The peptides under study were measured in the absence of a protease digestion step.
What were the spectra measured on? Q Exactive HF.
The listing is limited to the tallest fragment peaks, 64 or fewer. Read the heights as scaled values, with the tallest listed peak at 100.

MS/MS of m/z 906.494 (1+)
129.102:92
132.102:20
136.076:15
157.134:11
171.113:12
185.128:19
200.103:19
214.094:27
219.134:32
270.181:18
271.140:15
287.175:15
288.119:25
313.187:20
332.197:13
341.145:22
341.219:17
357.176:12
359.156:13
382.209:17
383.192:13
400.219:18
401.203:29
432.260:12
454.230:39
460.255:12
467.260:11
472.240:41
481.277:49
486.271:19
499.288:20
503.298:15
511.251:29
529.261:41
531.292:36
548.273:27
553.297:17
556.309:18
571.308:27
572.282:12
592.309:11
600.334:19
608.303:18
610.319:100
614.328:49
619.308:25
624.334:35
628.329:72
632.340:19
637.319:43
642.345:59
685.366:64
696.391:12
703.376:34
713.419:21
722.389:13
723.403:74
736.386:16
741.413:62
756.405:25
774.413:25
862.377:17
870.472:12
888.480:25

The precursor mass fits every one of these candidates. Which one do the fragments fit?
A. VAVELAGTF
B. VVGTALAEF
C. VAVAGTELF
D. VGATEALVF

Final answer: C, VAVAGTELF. Ion types: b and y; matched: 5 for A, 1 for B, 8 for C and 3 for D.

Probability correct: 99%
Assignments: 637.319 y6, 736.386 y7, 171.113 b2, 270.181 b3, 341.219 b4, 499.288 b6, 628.329 b7, 741.413 b8, 548.273 y5-H2O, 619.308 y6-H2O, 481.277 b6-H2O, 610.319 b7-H2O, 723.403 b8-H2O, 600.334 a7, 713.419 a8, 888.480 parent-H2O, 288.119 internal GTE, 359.156 internal AGTE, 401.203 internal GTEL